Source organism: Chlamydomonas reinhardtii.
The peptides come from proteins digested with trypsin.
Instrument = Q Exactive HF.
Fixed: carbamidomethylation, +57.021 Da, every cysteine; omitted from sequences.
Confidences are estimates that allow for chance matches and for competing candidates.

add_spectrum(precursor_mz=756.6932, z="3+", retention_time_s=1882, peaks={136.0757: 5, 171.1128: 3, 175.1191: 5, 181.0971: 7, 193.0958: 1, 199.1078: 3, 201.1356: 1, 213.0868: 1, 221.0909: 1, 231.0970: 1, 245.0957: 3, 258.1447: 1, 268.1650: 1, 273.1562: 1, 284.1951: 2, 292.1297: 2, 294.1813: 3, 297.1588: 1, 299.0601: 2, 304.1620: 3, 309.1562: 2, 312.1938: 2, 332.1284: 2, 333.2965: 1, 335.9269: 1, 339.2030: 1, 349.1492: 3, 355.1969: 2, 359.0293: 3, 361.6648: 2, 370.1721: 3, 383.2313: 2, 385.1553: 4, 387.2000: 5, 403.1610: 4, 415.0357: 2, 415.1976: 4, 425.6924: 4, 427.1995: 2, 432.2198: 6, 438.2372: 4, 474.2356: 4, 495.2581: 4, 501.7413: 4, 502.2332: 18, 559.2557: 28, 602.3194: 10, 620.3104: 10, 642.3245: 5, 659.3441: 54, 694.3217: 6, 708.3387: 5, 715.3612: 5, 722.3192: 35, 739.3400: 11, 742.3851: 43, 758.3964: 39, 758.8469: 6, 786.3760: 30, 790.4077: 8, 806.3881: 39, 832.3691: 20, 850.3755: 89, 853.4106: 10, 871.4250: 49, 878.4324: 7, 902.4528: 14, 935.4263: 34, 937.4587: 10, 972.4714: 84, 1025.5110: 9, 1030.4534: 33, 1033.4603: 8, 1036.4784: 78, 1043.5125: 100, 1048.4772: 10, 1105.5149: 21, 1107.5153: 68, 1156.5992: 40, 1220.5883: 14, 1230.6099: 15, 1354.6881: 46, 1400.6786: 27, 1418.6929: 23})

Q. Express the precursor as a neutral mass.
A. In daltons, 2267.058, from (m/z − 1.00728) × 3.

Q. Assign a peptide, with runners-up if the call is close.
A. M(ox)PSAVGYQPTLATEM(ox)GGLQER
Confidence in the match: almost certain, 99%

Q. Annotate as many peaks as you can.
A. 136.0757 is imm(Y) | 171.1128 is internal AV | 175.1191 is y1 | 181.0971 is b2-CH4SO | 193.0958 is internal GY-CO | 199.1078 is internal PT | 213.0868 is internal TE-H2O | 221.0909 is internal GY | 231.0970 is internal TE | 245.0957 is b2 | 258.1447 is internal SAV | 273.1562 is y4++ | 292.1297 is internal YQ | 294.1813 is internal PTL-H2O | 304.1620 is y2 | 312.1938 is internal PTL | 332.1284 is b3 | 349.1492 is internal GYQ | 355.1969 is internal PSAV | 383.2313 is internal PTLA | 385.1553 is b4-H2O | 403.1610 is b4 | 415.1976 is y3-NH3 | 432.2198 is y3 | 438.2372 is b5-CH4SO | 474.2356 is a5 | 495.2581 is b6-CH4SO | 502.2332 is b5 | 559.2557 is b6 | 602.3194 is y5 | 642.3245 is y6-NH3 | 659.3441 is y6 | 694.3217 is a7 | 722.3192 is b7 | 742.3851 is y7-CH4SO | 786.3760 is b8-CH4SO | 806.3881 is y7 | 832.3691 is b8-H2O | 850.3755 is b8 | 871.4250 is y8-CH4SO | 935.4263 is y8 | 972.4714 is y9-CH4SO | 1036.4784 is y9 | 1043.5125 is y10-CH4SO | 1048.4772 is b10 | 1107.5153 is y10 | 1156.5992 is y11-CH4SO | 1220.5883 is y11 | 1400.6786 is y13-H2O | 1418.6929 is y13